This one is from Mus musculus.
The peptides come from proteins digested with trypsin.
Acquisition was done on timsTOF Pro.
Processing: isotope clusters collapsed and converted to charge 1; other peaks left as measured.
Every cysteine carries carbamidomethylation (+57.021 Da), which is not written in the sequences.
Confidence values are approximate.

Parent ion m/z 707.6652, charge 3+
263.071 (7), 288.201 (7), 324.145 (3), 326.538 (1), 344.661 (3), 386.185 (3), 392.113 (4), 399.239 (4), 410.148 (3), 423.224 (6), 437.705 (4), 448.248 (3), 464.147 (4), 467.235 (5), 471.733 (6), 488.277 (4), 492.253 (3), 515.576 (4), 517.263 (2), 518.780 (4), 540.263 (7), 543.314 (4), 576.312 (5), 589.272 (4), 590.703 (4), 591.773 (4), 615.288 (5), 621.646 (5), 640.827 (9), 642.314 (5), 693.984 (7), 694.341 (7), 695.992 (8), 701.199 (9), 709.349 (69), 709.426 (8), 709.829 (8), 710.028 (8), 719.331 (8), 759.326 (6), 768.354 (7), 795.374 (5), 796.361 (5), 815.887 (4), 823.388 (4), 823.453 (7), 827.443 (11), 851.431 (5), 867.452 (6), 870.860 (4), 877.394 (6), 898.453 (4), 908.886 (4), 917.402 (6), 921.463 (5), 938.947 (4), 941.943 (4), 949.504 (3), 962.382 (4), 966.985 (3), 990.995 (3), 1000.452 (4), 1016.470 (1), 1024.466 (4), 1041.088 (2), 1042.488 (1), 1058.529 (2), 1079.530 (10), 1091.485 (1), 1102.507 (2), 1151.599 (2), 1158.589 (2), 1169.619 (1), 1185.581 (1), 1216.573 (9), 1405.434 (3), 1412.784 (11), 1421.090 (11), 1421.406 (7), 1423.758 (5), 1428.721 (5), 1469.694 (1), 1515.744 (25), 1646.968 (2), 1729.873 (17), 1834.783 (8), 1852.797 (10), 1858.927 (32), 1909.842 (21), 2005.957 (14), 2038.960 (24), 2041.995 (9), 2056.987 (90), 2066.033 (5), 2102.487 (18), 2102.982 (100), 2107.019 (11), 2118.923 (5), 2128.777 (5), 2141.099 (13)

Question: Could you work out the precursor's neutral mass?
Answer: 2119.974 Da [(m/z − 1.00728) × 3].

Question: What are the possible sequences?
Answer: DM(ox)EK(hib)IWHHTFYNELR [probable]

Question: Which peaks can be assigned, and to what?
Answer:
- b2, 263.07
- y2, 288.20
- b3, 392.11
- y3-H2O, 399.24
- y7++, 471.73
- y8++, 540.26
- y5, 694.34
- b5, 719.33
- b13-NH3++, 908.89
- b13++, 917.40
- y13-NH3++, 921.46
- b7-H2O, 1024.47
- y8, 1079.53
- y9, 1216.57
- y11, 1515.74
- y12, 1729.87
- y13, 1858.93
- y14, 2005.96